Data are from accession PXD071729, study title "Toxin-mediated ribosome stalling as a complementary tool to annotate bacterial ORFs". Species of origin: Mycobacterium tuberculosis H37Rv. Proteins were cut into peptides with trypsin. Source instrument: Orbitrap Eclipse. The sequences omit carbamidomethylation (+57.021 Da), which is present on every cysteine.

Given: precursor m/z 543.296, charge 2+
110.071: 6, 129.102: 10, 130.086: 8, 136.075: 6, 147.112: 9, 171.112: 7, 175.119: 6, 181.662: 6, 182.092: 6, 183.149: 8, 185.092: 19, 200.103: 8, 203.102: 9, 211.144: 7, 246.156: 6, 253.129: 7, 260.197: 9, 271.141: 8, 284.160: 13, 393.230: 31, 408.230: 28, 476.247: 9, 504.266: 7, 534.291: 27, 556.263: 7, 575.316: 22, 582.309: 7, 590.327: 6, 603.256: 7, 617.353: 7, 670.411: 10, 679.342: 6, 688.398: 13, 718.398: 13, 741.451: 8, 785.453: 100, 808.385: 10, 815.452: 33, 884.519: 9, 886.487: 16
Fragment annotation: y7 (815.452), y7^2 (408.230), parent-18^2 (534.291), y8 (886.487), y6 (718.398), b8-18 (808.385), y1-18 (129.102), y1 (147.112), y2 (260.197), b2 (200.103), b3 (271.141), y1-17 (130.086), y5 (617.353), y4 (504.266), b3-18 (253.129), internal PTLDE (556.263), b2-18 (182.092), b7-18 (679.342)
Best candidate: QAAPTLDELK
Chance of being right: 99%
Not ruled out: none
Modifications: none
Molecular formula: C47H80N12O17
Calculated monoisotopic mass: 1084.5764 Da
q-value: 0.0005
Taxon: Mycobacterium tuberculosis
Precursor neutral mass: 1084.577 Da
Cleavage: one end was not made by the enzyme